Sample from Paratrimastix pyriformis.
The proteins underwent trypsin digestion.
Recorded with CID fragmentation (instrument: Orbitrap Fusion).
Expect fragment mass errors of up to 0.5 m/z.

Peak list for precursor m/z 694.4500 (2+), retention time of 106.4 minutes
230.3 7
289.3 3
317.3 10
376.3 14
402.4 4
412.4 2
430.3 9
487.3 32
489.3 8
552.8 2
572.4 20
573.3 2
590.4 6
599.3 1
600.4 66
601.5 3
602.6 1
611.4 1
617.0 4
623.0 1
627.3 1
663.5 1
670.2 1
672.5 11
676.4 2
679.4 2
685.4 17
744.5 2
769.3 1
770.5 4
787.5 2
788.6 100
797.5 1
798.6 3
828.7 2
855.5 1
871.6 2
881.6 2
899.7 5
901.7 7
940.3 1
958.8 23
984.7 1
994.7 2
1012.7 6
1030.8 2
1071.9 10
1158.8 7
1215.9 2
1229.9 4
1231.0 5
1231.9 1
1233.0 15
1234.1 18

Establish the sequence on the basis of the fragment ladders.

Since the precursor at m/z 694.4500 has charge 2+, its neutral mass is 1386.885 Da.

y ions read from the C-terminal end; the starting point is water plus a proton (19.018):
y1 376.3: +357.3 = K(+229.16)
y2 489.3: +113.0 = L/I
y3 590.4: +101.1 = T
y5 788.6: +198.2 = a mass that would fit P + T, or V + V
y6 901.7: +113.1 = L/I
y7 958.8: +57.1 = G
y8 1071.9: +113.1 = L/I
Step from the last y ion to MH+: 316.0 = S with the terminal +229.16

b-ion series, N-terminus onward, starting at 1.007 (a proton):
b1 317.3: +316.3 = S with the terminal +229.16
b2 430.3: +113.0 = L/I
b3 487.3: +57.0 = G
b4 600.4: +113.1 = L/I
b6 798.6: +198.2 = a mass that would fit P + T, or V + V
b7 899.7: +101.1 = T
b8 1012.7: +113.0 = L/I
Gap from the last b ion to MH+ - H2O: 357.2 = K(+229.16)

The steps fix (tmt)-SLGL(198.2 Da)TLK(tmt), where a mass stands for residues that they leave open. L is written for L/I.

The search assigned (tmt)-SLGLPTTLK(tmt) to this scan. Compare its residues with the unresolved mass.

PT accounts for the 198.2 gap (calc. 198.100).
Total: 1386.885 Da calculated, 1386.885 Da from the precursor.

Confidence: confident
Interpreted peaks: y1 at 376.3, y2 at 489.3, y3 at 590.4, y5 at 788.6, y6 at 901.7, y7 at 958.8, y8 at 1071.9, b1 at 317.3, b2 at 430.3, b3 at 487.3, b4 at 600.4, b6 at 798.6, b7 at 899.7, b8 at 1012.7, b8-H2O at 994.7, a1 at 289.3, a2 at 402.4, y3-H2O or a4 at 572.4, prec-H2O^2+ at 685.4, b4 iso1 at 601.5